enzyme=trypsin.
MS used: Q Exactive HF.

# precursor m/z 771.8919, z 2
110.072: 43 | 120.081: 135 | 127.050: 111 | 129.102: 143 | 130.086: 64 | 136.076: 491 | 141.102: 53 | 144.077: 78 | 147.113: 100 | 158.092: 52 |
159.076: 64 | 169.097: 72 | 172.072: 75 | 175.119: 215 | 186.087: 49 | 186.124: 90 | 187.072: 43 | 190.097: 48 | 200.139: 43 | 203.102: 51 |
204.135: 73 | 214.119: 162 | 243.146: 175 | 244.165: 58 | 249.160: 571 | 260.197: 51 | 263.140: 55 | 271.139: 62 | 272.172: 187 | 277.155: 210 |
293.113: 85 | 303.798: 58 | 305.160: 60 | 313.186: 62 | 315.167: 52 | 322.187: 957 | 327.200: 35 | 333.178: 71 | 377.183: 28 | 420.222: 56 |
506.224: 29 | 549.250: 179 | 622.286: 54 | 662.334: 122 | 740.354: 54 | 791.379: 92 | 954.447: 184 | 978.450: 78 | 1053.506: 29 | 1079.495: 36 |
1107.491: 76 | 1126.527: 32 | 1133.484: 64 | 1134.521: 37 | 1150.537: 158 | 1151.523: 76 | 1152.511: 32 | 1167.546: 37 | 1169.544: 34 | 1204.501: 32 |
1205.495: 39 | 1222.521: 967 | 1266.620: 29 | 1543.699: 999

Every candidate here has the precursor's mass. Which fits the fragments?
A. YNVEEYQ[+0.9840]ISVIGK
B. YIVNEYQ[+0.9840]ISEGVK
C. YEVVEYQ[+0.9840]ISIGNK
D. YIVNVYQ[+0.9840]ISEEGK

D. In terms of matched b and y ions, the counts are 4 for A, 5 for B, 2 for C and 11 for D.

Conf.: 0.99
Assigned peaks:
147.113: y1+
204.135: y2+
333.178: y3+
549.250: y5+
662.334: y6+
791.379: y7+
954.447: y8+
1053.506: y9+
1167.546: y10+
1266.620: y11+
277.155: b2+
129.102: y1-H2O+
130.086: y1-NH3+
186.124: y2-H2O+
315.167: y3-H2O+
1150.537: y10-NH3+
249.160: a2+
313.186: internal VNV
327.200: internal IVN
377.183: internal NVY
506.224: internal NVYQ[+0.9840]
136.076: imm(Y)